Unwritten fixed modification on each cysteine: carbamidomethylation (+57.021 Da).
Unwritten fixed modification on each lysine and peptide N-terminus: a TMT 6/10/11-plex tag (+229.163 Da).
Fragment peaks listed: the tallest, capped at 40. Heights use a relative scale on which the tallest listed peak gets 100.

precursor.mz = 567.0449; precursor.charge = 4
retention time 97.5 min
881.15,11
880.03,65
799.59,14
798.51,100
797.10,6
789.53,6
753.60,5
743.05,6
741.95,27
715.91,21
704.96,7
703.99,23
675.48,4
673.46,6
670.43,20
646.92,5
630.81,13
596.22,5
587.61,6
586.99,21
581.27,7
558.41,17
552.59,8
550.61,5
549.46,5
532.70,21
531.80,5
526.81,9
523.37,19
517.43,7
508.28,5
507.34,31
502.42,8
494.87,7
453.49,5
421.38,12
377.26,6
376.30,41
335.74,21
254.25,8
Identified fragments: [(798.51, "b13^2"), (880.03, "b14^2"), (376.30, "y1"), (507.34, "y2"), (741.95, "b12^2"), (703.99, "y9^2"), (335.74, "y3^2"), (670.43, "y3"), (254.25, "y2^2"), (517.43, "a3"), (673.46, "b5"), (377.26, "y1 iso1"), (789.53, "b13-H2O^2"), (797.10, "y11^2"), (646.92, "y8^2"), (508.28, "y2 iso1"), (531.80, "y11^3"), (753.60, "y10^2")]
Rank 1: SLDGASVNENHEIYMK - 0.99
Modifications: only the fixed ones
Chemical formula: C92[13C]8H159N23[15N]2O32S
Precursor mass error: -0.3 ppm
Share of listed intensity explained: 63%
Cleavages seen: 8 of 15
Observed mass: 2264.150 Da

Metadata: Sample from Homo sapiens. Cleaved with trypsin. MS instrument: Orbitrap Fusion | fragmentation: CID. The fragment scans are low resolution (about ±0.5 m/z).